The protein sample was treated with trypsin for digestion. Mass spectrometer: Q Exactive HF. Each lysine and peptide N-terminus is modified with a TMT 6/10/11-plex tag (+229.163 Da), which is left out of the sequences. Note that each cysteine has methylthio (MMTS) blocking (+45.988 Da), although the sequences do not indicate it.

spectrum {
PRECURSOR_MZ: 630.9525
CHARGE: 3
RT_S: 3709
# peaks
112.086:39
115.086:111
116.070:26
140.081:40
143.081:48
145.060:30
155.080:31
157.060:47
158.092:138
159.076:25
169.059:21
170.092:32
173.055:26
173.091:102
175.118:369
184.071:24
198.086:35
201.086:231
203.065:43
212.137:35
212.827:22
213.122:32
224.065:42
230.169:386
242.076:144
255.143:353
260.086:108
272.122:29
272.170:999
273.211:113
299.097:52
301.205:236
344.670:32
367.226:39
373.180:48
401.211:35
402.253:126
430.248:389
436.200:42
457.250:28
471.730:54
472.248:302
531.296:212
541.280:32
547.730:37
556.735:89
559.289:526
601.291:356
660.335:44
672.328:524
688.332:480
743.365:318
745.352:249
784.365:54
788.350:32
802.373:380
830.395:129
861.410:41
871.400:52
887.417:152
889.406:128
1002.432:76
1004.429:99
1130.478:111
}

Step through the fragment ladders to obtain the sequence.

A precursor at m/z 630.9525 with charge 3+ means a neutral mass of 1889.836 Da.

Stepping through the y ions from the C-terminus, beginning from water plus a proton (19.018):
y1 175.118: +156.100 = R
y2 272.170: +97.052 = P
y3 401.211: +129.041 = E
y4 472.248: +71.037 = A
y5 601.291: +129.043 = E
y6 672.328: +71.037 = A
y7 743.365: +71.037 = A
y8 830.395: +87.030 = S
y9 887.417: +57.022 = G
Between the last y ion and the whole peptide (MH+): 1003.43 = a gap, not read here

b series | from N-terminus | start H+ (1.007):
b1 301.205: +300.198 = A with the terminal +229.16
b2 430.248: +129.043 = E
b3 559.289: +129.041 = E
b4 688.332: +129.043 = E
b5 745.352: +57.020 = G
b6 802.373: +57.021 = G
b7 889.406: +87.033 = S
b8 1004.429: +115.023 = D

The spectrum matches AEEEGGSDGSAAEAEPR, whose calculated mass is 1889.844 Da.

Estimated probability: 99%
Annotated peaks: {"y2": 272.170, "b3": 559.289, "y6": 672.328, "b4": 688.332, "b2": 430.248, "tag ion": 230.169, "b6": 802.373, "y1": 175.118, "y5": 601.291, "y2-NH3": 255.143, "y7": 743.365, "y4": 472.248, "b5": 745.352, "b1": 301.205, "internal AE": 201.086, "a3": 531.296, "y9": 887.417, "internal GSD-H2O": 242.076, "y1-NH3": 158.092, "y8": 830.395, "b7": 889.406, "a2": 402.253, "a1": 273.211, "internal AA-CO": 115.086, "b10-H2O": 1130.478, "internal GSD": 260.086, "internal AE-CO": 173.091, "b8": 1004.429, "b6-H2O": 784.365, "b7-H2O": 871.400, "internal AA": 143.081, "a4": 660.335, "internal SD": 203.065, "a7": 861.410, "Imm-R-NH3": 112.086, "y3": 401.211, "b3-H2O": 541.280, "internal GS": 145.060, "internal AAE": 272.122, "internal DG": 173.055, "internal SA": 159.076}